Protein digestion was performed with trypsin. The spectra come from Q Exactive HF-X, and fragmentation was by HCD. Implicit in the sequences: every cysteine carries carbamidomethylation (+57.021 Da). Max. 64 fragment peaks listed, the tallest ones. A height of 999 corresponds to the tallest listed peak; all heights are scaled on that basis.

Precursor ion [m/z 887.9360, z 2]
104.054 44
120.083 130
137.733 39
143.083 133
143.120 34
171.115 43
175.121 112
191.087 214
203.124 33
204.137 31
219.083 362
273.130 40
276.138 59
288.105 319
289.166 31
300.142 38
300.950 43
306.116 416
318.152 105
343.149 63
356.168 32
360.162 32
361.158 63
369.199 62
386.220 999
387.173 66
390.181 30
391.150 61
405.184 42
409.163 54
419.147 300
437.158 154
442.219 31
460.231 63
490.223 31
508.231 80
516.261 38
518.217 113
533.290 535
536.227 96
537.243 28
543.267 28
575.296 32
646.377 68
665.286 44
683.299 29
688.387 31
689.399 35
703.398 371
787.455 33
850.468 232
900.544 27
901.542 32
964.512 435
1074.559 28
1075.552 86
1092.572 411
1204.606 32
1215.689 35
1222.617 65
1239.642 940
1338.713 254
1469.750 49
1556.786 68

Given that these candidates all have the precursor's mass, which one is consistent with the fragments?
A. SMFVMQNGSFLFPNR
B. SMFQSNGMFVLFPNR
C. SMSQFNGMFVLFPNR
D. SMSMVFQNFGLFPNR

Choose D, SMSMVFQNFGLFPNR. A count of matched b and y ions gives 7 for A, 7 for B, 9 for C and 18 for D.

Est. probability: 99%
Peak labels: y3 = 386.220 | y10 = 1239.642 | y4 = 533.290 | y8 = 964.512 | b3 = 306.116 | y9 = 1092.572 | y6 = 703.398 | b2 = 219.083 | b3-H2O = 288.105 | b4-H2O = 419.147 | y11 = 1338.713 | y7 = 850.468 | a2 = 191.087 | b4 = 437.158 | Imm-F = 120.083 | b5-H2O = 518.217 | y1 = 175.121 | SMV internal = 318.152 | b5 = 536.227 | y9-NH3 = 1075.552 | a5 = 508.231 | y13 = 1556.786 | y5 = 646.377 | y10-NH3 = 1222.617 | FQ internal = 276.138 | a4 = 409.163 | y12 = 1469.750 | Imm-M = 104.054 | b6-H2O = 665.286 | GL internal = 171.115 | y4-NH3 = 516.261 | SMV-H2O internal = 300.142 | GL-CO internal = 143.120 | y2 = 289.166 | FQN internal = 390.181 | b6 = 683.299